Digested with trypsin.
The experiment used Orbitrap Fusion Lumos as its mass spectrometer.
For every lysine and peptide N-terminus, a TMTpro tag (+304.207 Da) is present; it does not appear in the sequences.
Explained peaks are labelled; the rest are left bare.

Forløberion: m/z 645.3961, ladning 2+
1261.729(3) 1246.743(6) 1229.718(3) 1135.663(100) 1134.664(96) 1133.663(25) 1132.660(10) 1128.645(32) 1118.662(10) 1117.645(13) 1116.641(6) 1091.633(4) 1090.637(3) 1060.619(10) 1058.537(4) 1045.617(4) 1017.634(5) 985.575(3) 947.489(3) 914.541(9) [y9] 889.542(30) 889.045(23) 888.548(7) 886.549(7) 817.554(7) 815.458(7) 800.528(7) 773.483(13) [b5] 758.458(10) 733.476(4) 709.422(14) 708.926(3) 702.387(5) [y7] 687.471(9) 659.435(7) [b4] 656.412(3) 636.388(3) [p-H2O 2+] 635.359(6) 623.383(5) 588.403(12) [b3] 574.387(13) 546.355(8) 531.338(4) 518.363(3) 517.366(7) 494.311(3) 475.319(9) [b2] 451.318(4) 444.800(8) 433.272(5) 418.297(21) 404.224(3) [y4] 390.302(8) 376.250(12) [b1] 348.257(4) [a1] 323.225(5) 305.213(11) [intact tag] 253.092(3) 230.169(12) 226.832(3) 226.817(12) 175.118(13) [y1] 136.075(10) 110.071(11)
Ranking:
* AVLANLTAGR [probable, 90%]
Mods: only the fixed ones | Chemical formula: C50[13C]7H101N15[15N]2O16 | Error: -0.9 ppm | Intensity explained: 14% | Bond coverage: 7 of 9 | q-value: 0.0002 | Observed mass: 1288.778 Da | Residues whose order the peaks leave open: T7-G9
Probably co-isolated: IVGLQTEAPLKR, 3+, precursor 645.07. Ions: b2 517.366, b3 574.387, b4 687.471, y4 817.554, y6 1017.634, b7 1045.617, y8 1246.743